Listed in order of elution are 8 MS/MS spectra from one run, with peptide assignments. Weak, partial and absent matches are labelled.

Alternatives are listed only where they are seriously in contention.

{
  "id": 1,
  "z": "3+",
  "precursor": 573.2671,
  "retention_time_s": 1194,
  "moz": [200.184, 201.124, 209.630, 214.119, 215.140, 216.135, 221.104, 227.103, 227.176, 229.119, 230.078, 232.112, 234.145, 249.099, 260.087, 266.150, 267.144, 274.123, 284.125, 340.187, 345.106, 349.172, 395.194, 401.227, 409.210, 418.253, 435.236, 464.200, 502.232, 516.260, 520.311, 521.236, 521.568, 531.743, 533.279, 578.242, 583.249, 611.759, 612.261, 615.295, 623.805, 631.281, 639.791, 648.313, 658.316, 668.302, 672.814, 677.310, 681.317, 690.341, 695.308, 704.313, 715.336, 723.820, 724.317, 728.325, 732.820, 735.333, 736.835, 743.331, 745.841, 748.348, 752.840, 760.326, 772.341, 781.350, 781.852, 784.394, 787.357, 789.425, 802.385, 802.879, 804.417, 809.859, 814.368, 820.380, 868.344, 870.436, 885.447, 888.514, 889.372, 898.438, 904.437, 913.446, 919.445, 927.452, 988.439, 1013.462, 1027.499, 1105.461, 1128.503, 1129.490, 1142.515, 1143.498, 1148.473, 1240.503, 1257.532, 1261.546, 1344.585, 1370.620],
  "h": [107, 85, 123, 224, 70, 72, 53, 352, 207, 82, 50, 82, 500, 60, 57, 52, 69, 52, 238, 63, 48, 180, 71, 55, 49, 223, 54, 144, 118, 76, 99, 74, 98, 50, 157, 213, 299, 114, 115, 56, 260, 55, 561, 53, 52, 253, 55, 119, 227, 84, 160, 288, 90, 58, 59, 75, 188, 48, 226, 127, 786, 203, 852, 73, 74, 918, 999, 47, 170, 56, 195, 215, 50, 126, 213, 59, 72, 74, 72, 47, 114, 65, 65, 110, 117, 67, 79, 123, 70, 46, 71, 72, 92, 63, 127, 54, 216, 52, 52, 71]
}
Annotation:
y3 +SRR 418.253
y3++ 209.630
y4 +D 533.279
y4++ 267.144
y5 +D 648.313
y9++ 583.249
y10++ +I 639.791
y11++ +E 704.313
y12++ +P 752.840
y12+++ 502.232
y13++ +G 781.350
y13+++ 521.236
b2 +(cam)-VG 214.119
b13++ 772.341
y3-NH3 401.227
y5-NH3 631.281
y6-NH3 760.326
y7-NH3 889.372
y8-NH3 988.439
y9-NH3 1148.473
y10-NH3 1261.546
int(GPE) 284.125
int(PEI) 340.187
int(PEIC(cam)VE) 728.325
y13+++ 13C 521.568
y13++ 13C 781.852
Potential peptides:
  (cam)-VGPEIC(cam)VEEDDSRR - 70%

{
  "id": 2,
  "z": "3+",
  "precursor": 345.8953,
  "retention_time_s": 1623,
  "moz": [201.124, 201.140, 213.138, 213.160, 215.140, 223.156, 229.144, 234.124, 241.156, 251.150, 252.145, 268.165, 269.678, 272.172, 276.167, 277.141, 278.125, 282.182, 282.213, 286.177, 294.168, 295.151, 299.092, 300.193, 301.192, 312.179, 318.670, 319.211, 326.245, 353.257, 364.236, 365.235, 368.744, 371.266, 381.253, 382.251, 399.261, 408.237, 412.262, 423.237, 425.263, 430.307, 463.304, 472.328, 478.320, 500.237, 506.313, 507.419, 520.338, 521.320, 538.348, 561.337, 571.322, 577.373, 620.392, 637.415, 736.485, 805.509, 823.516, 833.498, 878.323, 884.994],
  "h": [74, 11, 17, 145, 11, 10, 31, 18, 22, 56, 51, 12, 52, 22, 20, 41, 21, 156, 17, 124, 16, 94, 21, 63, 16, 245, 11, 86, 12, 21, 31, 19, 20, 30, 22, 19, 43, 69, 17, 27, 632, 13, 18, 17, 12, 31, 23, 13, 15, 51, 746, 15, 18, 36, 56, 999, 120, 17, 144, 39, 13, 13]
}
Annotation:
y2 +HR 312.179
y3 +L 425.263
y3++ 213.138
y4 +I 538.348
y4++ 269.678
y5 +V 637.415
y5++ 319.211
y6 +V 736.485
y6++ 368.744
y7 +S 823.516
y7++ 412.262
b2 +VL 213.160
b3 +S 300.193
b4 +V 399.261
y2-H2O 294.168
y2-NH3 295.151
y3-NH3 408.237
y4-H2O 520.338
y4-NH3 521.320
y5-NH3 620.392
y7-H2O 805.509
b3-H2O 282.182
b4-H2O 381.253
a4 371.266
int(LS) 201.124
int(LH-CO) 223.156
int(LH) 251.150
int(SVV-H2O) 268.165
int(SVV) 286.177
int(VIL) 326.245
int(ILH) 364.236
int(VILH) 463.304
Potential peptides:
  VLSVVILHR - 99%
Formula: C48H86N14O11 | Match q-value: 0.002

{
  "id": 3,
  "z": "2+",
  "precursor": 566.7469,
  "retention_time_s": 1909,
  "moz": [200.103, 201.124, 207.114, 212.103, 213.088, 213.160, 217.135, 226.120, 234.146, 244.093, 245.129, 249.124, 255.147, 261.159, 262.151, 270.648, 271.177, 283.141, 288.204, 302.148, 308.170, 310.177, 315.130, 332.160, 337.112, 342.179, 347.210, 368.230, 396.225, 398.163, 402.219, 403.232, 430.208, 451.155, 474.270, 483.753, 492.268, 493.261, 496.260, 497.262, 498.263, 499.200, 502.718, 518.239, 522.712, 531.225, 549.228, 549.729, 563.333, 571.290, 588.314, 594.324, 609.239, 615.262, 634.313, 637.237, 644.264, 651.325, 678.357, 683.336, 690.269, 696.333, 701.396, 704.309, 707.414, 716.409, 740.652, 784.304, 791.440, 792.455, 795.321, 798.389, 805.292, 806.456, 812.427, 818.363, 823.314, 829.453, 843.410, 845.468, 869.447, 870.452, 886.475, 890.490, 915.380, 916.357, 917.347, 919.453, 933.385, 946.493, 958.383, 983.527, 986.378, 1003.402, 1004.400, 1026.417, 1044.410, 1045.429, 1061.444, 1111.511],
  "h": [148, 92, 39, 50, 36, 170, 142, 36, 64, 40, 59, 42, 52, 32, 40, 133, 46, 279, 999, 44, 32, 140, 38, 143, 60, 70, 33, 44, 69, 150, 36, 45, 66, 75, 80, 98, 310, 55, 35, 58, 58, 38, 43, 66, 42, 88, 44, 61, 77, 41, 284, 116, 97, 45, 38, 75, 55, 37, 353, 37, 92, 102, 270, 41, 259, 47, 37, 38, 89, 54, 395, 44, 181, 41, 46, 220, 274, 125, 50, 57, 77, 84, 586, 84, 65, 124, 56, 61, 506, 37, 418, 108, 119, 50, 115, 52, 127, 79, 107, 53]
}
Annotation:
y2 +YK 310.177
y3 +W 496.260
y6 +D(na)NW 933.385
y7 +Q 1061.444
y7++ 531.225
b2 +AQ 200.103
b3 +D(na) 337.112
b4 +N 451.155
b5 +W 637.237
b6 +W 823.314
b7 +Y 986.378
y6-H2O 915.380
y6-NH3 916.357
y7-NH3 1044.410
y7-NH3++ 522.712
a5 609.239
a6 795.321
a7 958.383
Potential peptides:
  AQDNWWYK with a sodium ion in place of a proton (+21.982 Da) (unlocalised) - 90%
From protein: Basic juvenile hormone-suppressible protein 1 (LOC113509921, A0A6J1WF64) | Organism: Galleria mellonella

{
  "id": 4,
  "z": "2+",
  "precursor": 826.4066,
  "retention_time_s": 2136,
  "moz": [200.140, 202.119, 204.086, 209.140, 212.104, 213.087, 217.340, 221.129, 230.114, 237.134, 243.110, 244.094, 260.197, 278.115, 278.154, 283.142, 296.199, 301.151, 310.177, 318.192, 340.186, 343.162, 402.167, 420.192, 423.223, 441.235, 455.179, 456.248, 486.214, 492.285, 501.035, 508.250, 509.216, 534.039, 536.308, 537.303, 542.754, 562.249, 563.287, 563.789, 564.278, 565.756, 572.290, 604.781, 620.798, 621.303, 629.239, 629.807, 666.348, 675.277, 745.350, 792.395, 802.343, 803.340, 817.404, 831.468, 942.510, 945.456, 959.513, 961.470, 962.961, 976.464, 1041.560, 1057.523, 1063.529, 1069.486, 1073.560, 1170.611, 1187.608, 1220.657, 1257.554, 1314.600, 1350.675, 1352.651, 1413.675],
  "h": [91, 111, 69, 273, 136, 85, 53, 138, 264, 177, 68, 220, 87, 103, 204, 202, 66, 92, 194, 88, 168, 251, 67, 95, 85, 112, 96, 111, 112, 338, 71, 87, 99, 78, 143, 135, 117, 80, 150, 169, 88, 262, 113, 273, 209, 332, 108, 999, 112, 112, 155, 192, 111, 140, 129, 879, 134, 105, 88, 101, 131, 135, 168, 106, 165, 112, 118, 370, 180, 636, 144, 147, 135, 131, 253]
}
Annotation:
y2 +MK 278.154
y4 +TL 492.285
y7 +PIE 831.468
y9 +NQ 1073.560
y10 +N 1187.608
y11 +Y 1350.675
b2 +QT 230.114
b3 +A 301.151
b2-H2O 212.104
b2-NH3 213.087
b3-H2O 283.142
b6-NH3 675.277
b7-H2O 802.343
b7-NH3 803.340
a2 202.119
parent-NH3++ 817.404
int(PIE) 340.186
int(PIET) 441.235
Potential peptides:
  QTAYNNQPIETLMK selected as M+1 - 90%
Formula: C71H115N19O24S | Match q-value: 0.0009 | From protein: Bleomycin hydrolase (LOC113515110, A0ABM3ML01) | Organism: Galleria mellonella

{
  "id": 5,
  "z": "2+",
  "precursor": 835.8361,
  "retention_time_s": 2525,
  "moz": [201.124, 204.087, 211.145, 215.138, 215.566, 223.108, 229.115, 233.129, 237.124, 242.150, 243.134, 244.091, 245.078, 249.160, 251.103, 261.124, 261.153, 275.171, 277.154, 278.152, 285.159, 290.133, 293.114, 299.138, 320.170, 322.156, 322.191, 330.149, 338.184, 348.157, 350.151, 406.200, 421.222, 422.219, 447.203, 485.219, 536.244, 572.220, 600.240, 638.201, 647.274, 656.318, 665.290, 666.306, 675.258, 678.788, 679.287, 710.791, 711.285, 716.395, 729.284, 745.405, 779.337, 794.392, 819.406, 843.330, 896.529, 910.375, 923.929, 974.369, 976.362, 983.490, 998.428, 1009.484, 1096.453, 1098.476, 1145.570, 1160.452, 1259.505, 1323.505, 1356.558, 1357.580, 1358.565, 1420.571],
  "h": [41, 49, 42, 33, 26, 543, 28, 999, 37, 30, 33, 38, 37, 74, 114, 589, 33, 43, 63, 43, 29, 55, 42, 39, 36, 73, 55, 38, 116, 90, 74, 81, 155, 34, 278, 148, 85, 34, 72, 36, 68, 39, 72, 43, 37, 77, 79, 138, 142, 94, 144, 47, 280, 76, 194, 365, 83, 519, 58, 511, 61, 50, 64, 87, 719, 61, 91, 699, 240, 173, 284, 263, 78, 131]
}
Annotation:
y2 +YR 338.184
y3 +M(ox) 485.219
y4 +D 600.240
y5 +E 729.284
y6 +N 843.330
y7 +M 974.369
y8 +W 1160.452
y9 +Y 1323.505
y10 +P 1420.571
y10++ 710.791
b2 +SY 251.103
b3 +P 348.157
y2-H2O 320.170
y3-CH4SO 421.222
y4-CH4SO 536.244
y5-CH4SO 665.290
y5-H2O 711.285
y6-CH4SO 779.337
y7-CH4SO 910.375
y8-CH4SO 1096.453
y8-NH3++ 572.220
y10-CH4SO++ 678.788
b3-H2O 330.149
b5-H2O 679.287
a2 223.108
int(PYW) 447.203
Potential peptides:
  SYPYWMNEDM(ox)YR - 99%
Formula: C75H99N17O23S2 | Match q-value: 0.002 | From protein: Basic juvenile hormone-suppressible protein 1 (LOC113509921, A0A6J1WF64) | Organism: Galleria mellonella

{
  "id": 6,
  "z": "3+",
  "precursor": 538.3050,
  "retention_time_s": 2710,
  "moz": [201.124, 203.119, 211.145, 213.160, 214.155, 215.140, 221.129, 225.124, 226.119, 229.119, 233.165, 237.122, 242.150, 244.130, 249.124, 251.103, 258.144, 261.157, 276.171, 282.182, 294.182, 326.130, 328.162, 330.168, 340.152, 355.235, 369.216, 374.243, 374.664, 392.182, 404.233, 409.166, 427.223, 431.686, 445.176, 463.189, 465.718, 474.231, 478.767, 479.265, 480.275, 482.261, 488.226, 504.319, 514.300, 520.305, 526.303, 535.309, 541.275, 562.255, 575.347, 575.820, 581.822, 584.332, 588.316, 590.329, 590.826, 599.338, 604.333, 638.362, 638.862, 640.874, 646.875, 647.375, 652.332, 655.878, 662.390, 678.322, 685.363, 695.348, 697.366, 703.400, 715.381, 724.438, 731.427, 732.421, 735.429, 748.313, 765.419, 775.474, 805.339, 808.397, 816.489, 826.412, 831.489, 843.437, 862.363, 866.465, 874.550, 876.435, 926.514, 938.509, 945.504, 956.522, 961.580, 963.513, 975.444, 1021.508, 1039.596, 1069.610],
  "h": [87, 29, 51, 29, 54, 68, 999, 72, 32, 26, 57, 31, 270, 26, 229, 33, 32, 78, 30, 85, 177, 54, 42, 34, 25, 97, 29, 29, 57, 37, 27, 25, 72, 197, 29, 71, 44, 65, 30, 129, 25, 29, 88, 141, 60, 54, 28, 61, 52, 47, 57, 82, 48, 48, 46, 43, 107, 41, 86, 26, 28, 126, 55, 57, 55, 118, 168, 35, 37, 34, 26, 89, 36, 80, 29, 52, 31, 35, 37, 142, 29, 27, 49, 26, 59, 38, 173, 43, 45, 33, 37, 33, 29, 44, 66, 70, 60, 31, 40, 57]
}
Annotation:
y5 604.333
y6 +V 703.400
y7 +I 816.489
y10 +PGV 1069.610
y10++ 535.309
b3 +VNN 328.162
b4 +V 427.223
b5 +N 541.275
b7 +PG 695.348
y2-NH3 258.144
y10-H2O++ 526.303
b7-NH3 678.322
Potential peptides:
  VNNVNPGVIVSELQK selected as M+3 - 70%

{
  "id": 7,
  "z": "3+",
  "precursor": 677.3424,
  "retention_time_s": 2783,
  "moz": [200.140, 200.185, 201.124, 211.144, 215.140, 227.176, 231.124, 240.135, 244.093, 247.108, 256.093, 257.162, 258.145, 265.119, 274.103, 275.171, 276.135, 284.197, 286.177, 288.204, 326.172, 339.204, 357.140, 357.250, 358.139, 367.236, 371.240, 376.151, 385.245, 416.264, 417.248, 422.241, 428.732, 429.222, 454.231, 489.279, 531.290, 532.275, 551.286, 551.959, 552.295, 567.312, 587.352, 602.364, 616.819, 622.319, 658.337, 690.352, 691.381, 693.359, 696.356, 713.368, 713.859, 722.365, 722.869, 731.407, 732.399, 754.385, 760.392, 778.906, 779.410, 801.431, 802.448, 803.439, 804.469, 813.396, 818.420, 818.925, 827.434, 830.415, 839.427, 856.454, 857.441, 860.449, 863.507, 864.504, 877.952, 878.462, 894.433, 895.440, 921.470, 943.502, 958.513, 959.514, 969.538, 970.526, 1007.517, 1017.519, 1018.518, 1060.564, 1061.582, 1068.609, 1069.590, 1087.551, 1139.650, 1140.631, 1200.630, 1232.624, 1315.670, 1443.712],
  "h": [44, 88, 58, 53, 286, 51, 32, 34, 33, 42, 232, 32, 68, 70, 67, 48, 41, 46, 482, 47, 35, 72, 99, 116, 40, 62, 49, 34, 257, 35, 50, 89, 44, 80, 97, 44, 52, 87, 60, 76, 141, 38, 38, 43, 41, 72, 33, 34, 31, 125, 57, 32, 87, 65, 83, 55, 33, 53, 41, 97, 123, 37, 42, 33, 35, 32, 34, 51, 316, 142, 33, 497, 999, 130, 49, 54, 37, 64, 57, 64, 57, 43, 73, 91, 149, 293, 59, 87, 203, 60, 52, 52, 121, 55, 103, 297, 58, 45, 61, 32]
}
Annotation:
y2 +QK 275.171
y3 +F 422.241
y4 +E 551.286
y5 +A 622.319
y6 +A 693.359
y7 +H 830.415
y8 +K 958.513
y9 +E 1087.551
y10 +L 1200.630
y11 +D 1315.670
y11++ 658.337
y12 +Q 1443.712
y12++ 722.365
y13++ +L 778.906
y14++ +P 827.434
y15++ +T 877.952
y16++ +S 921.470
b3 +DAS 274.103
y2-H2O 257.162
y2-NH3 258.145
y7-NH3 813.396
y12-H2O++ 713.368
y12-NH3++ 713.859
y14-H2O++ 818.420
y14-NH3++ 818.925
b3-H2O 256.093
b4-H2O 357.140
int(PLQ) 339.204
int(PLQD) 454.231
int(PLQDL) 567.312
int(PLQDLE) 696.356
y4 13C 552.295
y12++ 13C 722.869
y13++ 13C 779.410
y8 13C 959.514
Potential peptides:
  DASTPLQDLEKHAAEFQK selected as M+2 - 99%
Formula: C88H138N24O31 | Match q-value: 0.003

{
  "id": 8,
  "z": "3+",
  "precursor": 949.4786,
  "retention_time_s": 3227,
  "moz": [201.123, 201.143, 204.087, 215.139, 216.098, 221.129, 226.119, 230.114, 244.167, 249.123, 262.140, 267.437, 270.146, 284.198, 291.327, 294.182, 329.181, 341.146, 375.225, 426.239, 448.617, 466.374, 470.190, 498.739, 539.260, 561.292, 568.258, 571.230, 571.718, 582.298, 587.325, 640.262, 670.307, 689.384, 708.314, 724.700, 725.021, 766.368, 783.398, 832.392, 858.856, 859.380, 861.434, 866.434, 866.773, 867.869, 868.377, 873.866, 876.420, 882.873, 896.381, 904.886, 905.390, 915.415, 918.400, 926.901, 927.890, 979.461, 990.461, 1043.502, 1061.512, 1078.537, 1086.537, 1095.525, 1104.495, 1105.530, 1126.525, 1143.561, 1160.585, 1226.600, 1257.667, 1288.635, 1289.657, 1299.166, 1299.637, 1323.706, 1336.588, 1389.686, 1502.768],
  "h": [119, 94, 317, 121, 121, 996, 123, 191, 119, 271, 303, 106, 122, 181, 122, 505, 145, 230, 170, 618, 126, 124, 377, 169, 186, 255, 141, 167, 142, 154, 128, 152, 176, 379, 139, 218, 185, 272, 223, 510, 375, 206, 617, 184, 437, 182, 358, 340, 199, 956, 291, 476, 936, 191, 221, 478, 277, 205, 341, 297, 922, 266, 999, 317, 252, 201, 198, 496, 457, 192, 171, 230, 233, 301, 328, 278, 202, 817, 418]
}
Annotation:
y2 +DK 262.140
y3 +I 375.225
y5 +AD 561.292
y6 +K 689.384
y8 +GD 861.434
y10 +AE 1061.512
y11 +V 1160.585
y12 +Q 1288.635
y13 +T 1389.686
y14 +I 1502.768
y20++ 1086.537
y21++ +N 1143.561
y24++ +PTI 1299.166
y24+++ 866.434
b2 +TF 249.123
y10-H2O 1043.502
a2 221.129
int(TIN) 329.181
int(PQD) 341.146
int(PQDE) 470.190
int(PQDETV) 670.307
y24+++ 13C 866.773
Potential peptides:
  TFPTINPQDETVITQVAEGDKADIDK selected as M+1 - 99%
Formula: C123H197N31O46 | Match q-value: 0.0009 | From protein: Aldehyde dehydrogenase 1A1-like (LOC113512475, A0A6J1WEK4) | Organism: Galleria mellonella

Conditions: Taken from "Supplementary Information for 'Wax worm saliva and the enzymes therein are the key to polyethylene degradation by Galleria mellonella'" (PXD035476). Organism of origin: Galleria mellonella. Sample details: material: saliva; time: larva; medium: beeswax. Proteolysis was carried out with trypsin. Measured on Q Exactive HF.